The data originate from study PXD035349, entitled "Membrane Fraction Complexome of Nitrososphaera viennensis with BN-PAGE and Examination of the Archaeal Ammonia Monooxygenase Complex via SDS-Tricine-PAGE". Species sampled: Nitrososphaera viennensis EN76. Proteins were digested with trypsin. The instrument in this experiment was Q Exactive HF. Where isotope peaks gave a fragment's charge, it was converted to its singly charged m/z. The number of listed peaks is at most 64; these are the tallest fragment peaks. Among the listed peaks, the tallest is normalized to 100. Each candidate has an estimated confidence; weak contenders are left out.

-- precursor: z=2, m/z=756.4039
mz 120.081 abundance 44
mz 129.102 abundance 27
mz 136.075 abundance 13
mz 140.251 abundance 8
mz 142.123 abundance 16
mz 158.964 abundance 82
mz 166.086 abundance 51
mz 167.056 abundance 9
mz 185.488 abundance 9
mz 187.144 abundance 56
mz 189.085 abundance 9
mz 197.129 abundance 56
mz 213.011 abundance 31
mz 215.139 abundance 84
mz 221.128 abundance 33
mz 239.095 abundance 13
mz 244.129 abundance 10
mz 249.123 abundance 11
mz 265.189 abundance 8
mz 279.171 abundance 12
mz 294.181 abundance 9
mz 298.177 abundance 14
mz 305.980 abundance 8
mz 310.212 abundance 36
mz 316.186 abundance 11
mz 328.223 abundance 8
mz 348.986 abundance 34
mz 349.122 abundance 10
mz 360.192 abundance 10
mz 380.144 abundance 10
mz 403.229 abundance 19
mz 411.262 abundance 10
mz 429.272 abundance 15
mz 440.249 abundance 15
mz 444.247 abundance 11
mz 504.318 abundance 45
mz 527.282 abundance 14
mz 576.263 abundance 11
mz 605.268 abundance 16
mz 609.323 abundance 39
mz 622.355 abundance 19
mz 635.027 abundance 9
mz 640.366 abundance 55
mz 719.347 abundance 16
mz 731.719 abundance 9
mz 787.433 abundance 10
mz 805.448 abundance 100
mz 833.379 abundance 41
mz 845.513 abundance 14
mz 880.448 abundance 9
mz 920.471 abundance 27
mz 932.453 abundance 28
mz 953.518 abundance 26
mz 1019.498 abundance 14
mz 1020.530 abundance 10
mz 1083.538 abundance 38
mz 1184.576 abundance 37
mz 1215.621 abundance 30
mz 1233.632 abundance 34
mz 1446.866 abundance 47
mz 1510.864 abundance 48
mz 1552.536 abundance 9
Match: LTLTYDPVKDSLF
Conf.: 99%
Runners-up: -
Error: +0.9 ppm | Share of listed intensity explained: 55% | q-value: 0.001 | Source protein: ABC uptake transporter, substrate-binding protein (NVIE_024150, A0A060HND3) | Species: Nitrososphaera viennensis | Observed mass: 1510.793 Da | Termini: one end was not made by the enzyme | Order not fixed by the main ion series: L1-T2, P7-V8, K9-S11
Fragment matches: y7 = 805.45 | b2 = 215.14 | a2 = 187.14 | b2-H2O = 197.13 | int(PVKDSL) = 640.37 | y1 = 166.09 | Imm-F = 120.08 | y5 = 609.32 | y9 = 1083.54 | y10 = 1184.58 | b3-H2O = 310.21 | b11 = 1233.63 | b11-H2O = 1215.62 | y8 = 920.47 | y7++ = 403.23 | int(DPVK) = 440.25 | b4 = 429.27 | int(PVKDS) = 527.28 | int(TLT-H2O) = 298.18 | Imm-Y = 136.08 | y2 = 279.17 | int(TLT) = 316.19 | int(KDSL) = 444.25 | b4-H2O = 411.26 | y7-H2O = 787.43 | int(KD) = 244.13 | int(TYD) = 380.14 | b3 = 328.22